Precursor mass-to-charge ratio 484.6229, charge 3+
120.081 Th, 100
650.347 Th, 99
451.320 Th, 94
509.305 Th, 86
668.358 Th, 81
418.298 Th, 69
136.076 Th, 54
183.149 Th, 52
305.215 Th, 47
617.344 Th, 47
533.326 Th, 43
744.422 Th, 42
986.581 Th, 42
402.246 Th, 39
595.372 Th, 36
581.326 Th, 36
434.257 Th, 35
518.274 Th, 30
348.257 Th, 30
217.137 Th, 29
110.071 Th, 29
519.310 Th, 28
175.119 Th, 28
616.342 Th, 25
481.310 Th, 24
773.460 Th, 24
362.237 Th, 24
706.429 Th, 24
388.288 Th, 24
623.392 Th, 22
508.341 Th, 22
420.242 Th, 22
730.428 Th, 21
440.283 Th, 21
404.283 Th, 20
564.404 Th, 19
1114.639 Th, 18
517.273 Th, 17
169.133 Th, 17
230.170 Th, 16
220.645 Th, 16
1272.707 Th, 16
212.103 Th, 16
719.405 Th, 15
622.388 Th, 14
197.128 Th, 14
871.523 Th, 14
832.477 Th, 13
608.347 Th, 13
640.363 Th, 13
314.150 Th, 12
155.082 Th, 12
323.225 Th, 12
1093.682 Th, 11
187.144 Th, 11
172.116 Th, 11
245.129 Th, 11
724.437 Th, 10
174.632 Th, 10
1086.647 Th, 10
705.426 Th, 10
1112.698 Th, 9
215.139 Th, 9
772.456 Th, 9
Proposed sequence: (tmtpro)-GFITIVDVQR - 0.99
Chemical formula: C60[13C]7H111N15[15N]2O18
Matched intensity: 23%
Backbone bonds with an ion: 7 of 9
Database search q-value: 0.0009
Protein's organism: Rattus norvegicus
Stretches of unproven order: T4-I5, V8-Q9
Peak labels:
- 120.081: F immonium
- 175.119: y1
- 305.215: intact tag
- 362.237: b1
- 402.246: y3
- 481.310: a2
- 509.305: b2
- 517.273: y4
- 616.342: y5
- 622.388: b3
- 705.426: b4-H2O

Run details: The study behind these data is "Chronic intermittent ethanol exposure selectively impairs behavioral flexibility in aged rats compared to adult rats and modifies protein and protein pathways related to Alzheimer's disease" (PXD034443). The sample originates from Rattus norvegicus. Sample conditions: material: hippocampus; time: young adult (8 weeks old at start); tmt mix: ethanol gavage and water gavage rats; fraction: 12. The sample was digested using trypsin. Run on Q Exactive HF.